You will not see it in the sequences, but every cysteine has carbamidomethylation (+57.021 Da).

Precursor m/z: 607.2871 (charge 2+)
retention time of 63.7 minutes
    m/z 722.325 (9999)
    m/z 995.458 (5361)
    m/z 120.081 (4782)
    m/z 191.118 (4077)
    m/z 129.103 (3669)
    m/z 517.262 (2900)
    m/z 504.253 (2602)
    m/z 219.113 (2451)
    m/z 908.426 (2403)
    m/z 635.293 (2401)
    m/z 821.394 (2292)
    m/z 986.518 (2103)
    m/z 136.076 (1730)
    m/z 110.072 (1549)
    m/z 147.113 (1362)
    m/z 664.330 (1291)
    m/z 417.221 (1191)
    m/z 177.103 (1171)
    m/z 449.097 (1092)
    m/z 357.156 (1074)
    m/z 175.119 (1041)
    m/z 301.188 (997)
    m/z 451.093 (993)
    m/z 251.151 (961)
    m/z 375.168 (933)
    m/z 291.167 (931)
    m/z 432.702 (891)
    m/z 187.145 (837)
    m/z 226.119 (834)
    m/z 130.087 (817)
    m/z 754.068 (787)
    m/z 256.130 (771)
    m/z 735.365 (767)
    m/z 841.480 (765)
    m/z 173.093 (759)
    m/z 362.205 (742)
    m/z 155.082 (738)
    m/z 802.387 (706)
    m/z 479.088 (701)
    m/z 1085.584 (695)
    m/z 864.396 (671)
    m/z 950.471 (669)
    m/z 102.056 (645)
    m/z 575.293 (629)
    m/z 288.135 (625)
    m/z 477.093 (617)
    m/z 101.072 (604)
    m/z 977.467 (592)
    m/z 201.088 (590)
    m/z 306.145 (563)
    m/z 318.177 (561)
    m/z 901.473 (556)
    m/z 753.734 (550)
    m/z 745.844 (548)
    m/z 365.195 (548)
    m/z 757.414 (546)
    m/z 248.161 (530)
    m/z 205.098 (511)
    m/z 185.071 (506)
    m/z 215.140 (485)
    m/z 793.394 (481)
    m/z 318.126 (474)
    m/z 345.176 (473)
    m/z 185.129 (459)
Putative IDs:
1. AFSSVSMSGGAGR (near certain, 99%)
Mods: none
Elemental formula: C49H80N16O18S
Share of listed intensity explained: 48%
Backbone bonds with an ion: 8 of 12
From protein: Keratin, type II cytoskeletal 4 (KRT4, P19013)
Position in protein: 29-41
Protein's organism: Homo sapiens
Measured neutral mass: 1212.560 Da
Order taken from the database: A1-F2, G9-G12
Explained peaks:
    m/z 722.325 (9999) "y8"
    m/z 995.458 (5361) "y11"
    m/z 120.081 (4782) "immonium F"
    m/z 191.118 (4077) "a2"
    m/z 129.103 (3669) "n/a"
    m/z 517.262 (2900) "n/a"
    m/z 504.253 (2602) "y6"
    m/z 219.113 (2451) "b2"
    m/z 908.426 (2403) "y10"
    m/z 635.293 (2401) "y7"
    m/z 821.394 (2292) "y9"
    m/z 986.518 (2103) "n/a"
    m/z 136.076 (1730) "n/a"
    m/z 110.072 (1549) "n/a"
    m/z 147.113 (1362) "n/a"
    m/z 664.330 (1291) "n/a"
    m/z 417.221 (1191) "y5"
    m/z 177.103 (1171) "n/a"
    m/z 449.097 (1092) "n/a"
    m/z 357.156 (1074) "n/a"
    m/z 175.119 (1041) "y1"
    m/z 301.188 (997) "n/a"
    m/z 451.093 (993) "n/a"
    m/z 251.151 (961) "n/a"
    m/z 375.168 (933) "b4-H2O"
    m/z 291.167 (931) "n/a"
    m/z 432.702 (891) "n/a"
    m/z 187.145 (837) "n/a"
    m/z 226.119 (834) "n/a"
    m/z 130.087 (817) "n/a"
    m/z 754.068 (787) "n/a"
    m/z 256.130 (771) "n/a"
    m/z 735.365 (767) "n/a"
    m/z 841.480 (765) "n/a"
    m/z 173.093 (759) "n/a"
    m/z 362.205 (742) "n/a"
    m/z 155.082 (738) "n/a"
    m/z 802.387 (706) "n/a"
    m/z 479.088 (701) "n/a"
    m/z 1085.584 (695) "n/a"
    m/z 864.396 (671) "n/a"
    m/z 950.471 (669) "n/a"
    m/z 102.056 (645) "n/a"
    m/z 575.293 (629) "n/a"
    m/z 288.135 (625) "b3-H2O"
    m/z 477.093 (617) "n/a"
    m/z 101.072 (604) "n/a"
    m/z 977.467 (592) "n/a"
    m/z 201.088 (590) "n/a"
    m/z 306.145 (563) "b3"
    m/z 318.177 (561) "n/a"
    m/z 901.473 (556) "n/a"
    m/z 753.734 (550) "n/a"
    m/z 745.844 (548) "n/a"
    m/z 365.195 (548) "n/a"
    m/z 757.414 (546) "n/a"
    m/z 248.161 (530) "n/a"
    m/z 205.098 (511) "n/a"
    m/z 185.071 (506) "n/a"
    m/z 215.140 (485) "n/a"
    m/z 793.394 (481) "n/a"
    m/z 318.126 (474) "n/a"
    m/z 345.176 (473) "n/a"
    m/z 185.129 (459) "n/a"

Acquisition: Taxonomy: Homo sapiens. Fragmentation method: HCD.